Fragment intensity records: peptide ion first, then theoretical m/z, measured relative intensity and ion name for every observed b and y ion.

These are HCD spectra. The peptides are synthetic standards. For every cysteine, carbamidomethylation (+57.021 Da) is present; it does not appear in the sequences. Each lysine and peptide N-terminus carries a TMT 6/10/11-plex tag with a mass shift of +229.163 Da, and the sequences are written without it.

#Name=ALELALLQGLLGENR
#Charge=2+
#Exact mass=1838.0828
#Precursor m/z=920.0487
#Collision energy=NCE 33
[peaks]
m/z 175.119; ab 0.25; ion y1
m/z 289.162; ab 0.38; ion y2
m/z 301.207; ab 0.77; ion b1
m/z 414.291; ab 0.42; ion b2
m/z 418.204; ab 0.02; ion y3
m/z 475.226; ab 0.22; ion y4
m/z 543.334; ab 1.00; ion b3
m/z 588.310; ab 0.14; ion y5
m/z 656.418; ab 0.53; ion b4
m/z 701.394; ab 0.06; ion y6
m/z 727.455; ab 0.85; ion b5
m/z 758.416; ab 0.27; ion y7
m/z 840.539; ab 0.65; ion b6
m/z 886.474; ab 0.30; ion y8
m/z 953.623; ab 0.33; ion b7
m/z 999.558; ab 0.31; ion y9
m/z 1081.682; ab 0.17; ion b8
m/z 1112.642; ab 0.30; ion y10
m/z 1138.703; ab 0.13; ion b9
m/z 1183.679; ab 0.40; ion y11
m/z 1251.787; ab 0.10; ion b10
m/z 1296.763; ab 0.34; ion y12
m/z 1364.871; ab 0.05; ion b11
m/z 1425.806; ab 0.19; ion y13
m/z 1538.890; ab 0.17; ion y14
m/z 1664.978; ab 0.07; ion b14

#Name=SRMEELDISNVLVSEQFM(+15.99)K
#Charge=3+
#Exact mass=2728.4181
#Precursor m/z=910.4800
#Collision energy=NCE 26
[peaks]
m/z 335.693; ab 0.03; ion y3^2+
m/z 376.276; ab 0.21; ion y1
m/z 399.723; ab 0.06; ion y4^2+
m/z 507.760; ab 0.06; ion y6^2+
m/z 523.311; ab 0.21; ion y2
m/z 545.774; ab 0.38; ion b7^2+
m/z 557.294; ab 0.06; ion y7^2+
m/z 602.316; ab 0.09; ion b8^2+
m/z 613.836; ab 0.06; ion y8^2+
m/z 645.832; ab 0.09; ion b9^2+
m/z 670.380; ab 0.26; ion y3
m/z 702.853; ab 0.50; ion b10^2+
m/z 752.387; ab 0.97; ion b11^2+
m/z 798.438; ab 0.21; ion y4
m/z 808.929; ab 1.00; ion b12^2+
m/z 858.464; ab 0.79; ion b13^2+
m/z 901.980; ab 0.26; ion b14^2+
m/z 927.481; ab 0.15; ion y5
m/z 966.501; ab 0.21; ion b15^2+
m/z 975.513; ab 0.06; ion b6
m/z 1014.513; ab 0.53; ion y6
m/z 1030.530; ab 0.21; ion b16^2+
m/z 1090.540; ab 0.06; ion b7
m/z 1104.064; ab 0.09; ion b17^2+
m/z 1113.581; ab 0.21; ion y7
m/z 1226.665; ab 0.12; ion y8
m/z 1503.767; ab 0.03; ion b11

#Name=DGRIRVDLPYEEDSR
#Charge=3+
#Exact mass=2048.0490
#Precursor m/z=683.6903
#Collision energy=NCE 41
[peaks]
m/z 175.119; ab 0.20; ion y1
m/z 262.151; ab 1.00; ion y2
m/z 345.197; ab 0.09; ion b1
m/z 377.178; ab 0.05; ion y3
m/z 402.219; ab 0.01; ion b2
m/z 414.256; ab 0.03; ion b5^2+
m/z 463.790; ab 0.05; ion b6^2+
m/z 506.221; ab 0.04; ion y4
m/z 521.304; ab 0.21; ion b7^2+
m/z 577.846; ab 0.02; ion b8^2+
m/z 626.372; ab 0.02; ion b9^2+
m/z 635.263; ab 0.03; ion y5
m/z 671.404; ab 0.01; ion b4
m/z 772.425; ab 0.01; ion b11^2+
m/z 798.326; ab 0.04; ion y6
m/z 836.946; ab 0.02; ion b12^2+
m/z 852.937; ab 0.01; ion y14^2+
m/z 894.460; ab 0.04; ion b13^2+
m/z 895.379; ab 0.10; ion y7
m/z 937.976; ab 0.02; ion b14^2+
m/z 1008.463; ab 0.11; ion y8

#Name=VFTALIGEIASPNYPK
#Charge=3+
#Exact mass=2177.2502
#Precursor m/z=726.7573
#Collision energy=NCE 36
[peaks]
m/z 237.168; ab 0.04; ion y2^2+
m/z 329.239; ab 0.05; ion b1
m/z 376.276; ab 0.14; ion y1
m/z 424.247; ab 0.10; ion y5^2+
m/z 467.763; ab 0.02; ion y6^2+
m/z 473.328; ab 1.00; ion y2
m/z 476.307; ab 0.03; ion b2
m/z 577.355; ab 0.06; ion b3
m/z 636.392; ab 0.18; ion y3
m/z 648.392; ab 0.32; ion b4
m/z 750.435; ab 0.09; ion y4
m/z 761.476; ab 0.67; ion b5
m/z 847.488; ab 0.41; ion y5
m/z 874.560; ab 0.24; ion b6
m/z 931.581; ab 0.14; ion b7
m/z 934.520; ab 0.13; ion y6
m/z 1005.557; ab 0.07; ion y7
m/z 1060.624; ab 0.34; ion b8
m/z 1118.641; ab 0.01; ion y8
m/z 1173.708; ab 0.05; ion b9
m/z 1244.745; ab 0.03; ion b10

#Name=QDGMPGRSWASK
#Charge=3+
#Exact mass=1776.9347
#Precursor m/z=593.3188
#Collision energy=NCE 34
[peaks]
m/z 358.229; ab 0.10; ion b1
m/z 376.276; ab 0.28; ion y1
m/z 463.308; ab 0.25; ion y2
m/z 473.256; ab 0.47; ion b2
m/z 486.250; ab 0.20; ion b7^2+
m/z 510.793; ab 0.02; ion y7^2+
m/z 529.766; ab 0.06; ion b8^2+
m/z 530.277; ab 0.12; ion b3
m/z 534.345; ab 0.31; ion y3
m/z 559.319; ab 0.12; ion y8^2+
m/z 622.806; ab 0.03; ion b9^2+
m/z 624.840; ab 0.02; ion y9^2+
m/z 653.350; ab 1.00; ion y10^2+
m/z 658.324; ab 0.03; ion b10^2+
m/z 661.318; ab 0.37; ion b4
m/z 701.840; ab 0.04; ion b11^2+
m/z 710.864; ab 0.38; ion y11^2+
m/z 720.424; ab 0.12; ion y4
m/z 807.456; ab 0.18; ion y5
m/z 815.392; ab 0.03; ion b6

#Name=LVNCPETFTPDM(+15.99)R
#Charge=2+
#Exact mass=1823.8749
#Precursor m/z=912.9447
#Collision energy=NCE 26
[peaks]
m/z 175.119; ab 0.13; ion y1
m/z 322.154; ab 1.00; ion y2
m/z 343.254; ab 0.47; ion b1
m/z 442.323; ab 0.40; ion b2
m/z 534.234; ab 0.14; ion y4
m/z 556.366; ab 0.23; ion b3
m/z 635.282; ab 0.07; ion y5
m/z 716.396; ab 0.36; ion b4
m/z 782.350; ab 0.03; ion y6
m/z 883.398; ab 0.09; ion y7
m/z 942.492; ab 0.19; ion b6
m/z 1043.539; ab 0.10; ion b7
m/z 1109.493; ab 0.16; ion y9
m/z 1190.608; ab 0.16; ion b8
m/z 1269.524; ab 0.06; ion y10
m/z 1291.655; ab 0.29; ion b9
m/z 1383.567; ab 0.13; ion y11
m/z 1482.635; ab 0.10; ion y12
m/z 1503.735; ab 0.62; ion b11
m/z 1650.771; ab 0.03; ion b12

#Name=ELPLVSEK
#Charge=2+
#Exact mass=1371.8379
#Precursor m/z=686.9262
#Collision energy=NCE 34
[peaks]
m/z 359.213; ab 0.68; ion b1
m/z 376.276; ab 0.24; ion y1
m/z 451.281; ab 0.08; ion y6^2+
m/z 472.297; ab 0.92; ion b2
m/z 505.318; ab 0.09; ion y2
m/z 507.823; ab 0.07; ion y7^2+
m/z 569.350; ab 0.07; ion b3
m/z 592.350; ab 0.39; ion y3
m/z 682.434; ab 0.19; ion b4
m/z 691.419; ab 0.20; ion y4
m/z 781.502; ab 0.20; ion b5
m/z 804.503; ab 0.08; ion y5
m/z 868.534; ab 0.05; ion b6
m/z 901.556; ab 1.00; ion y6
m/z 997.577; ab 0.07; ion b7
m/z 1014.640; ab 0.21; ion y7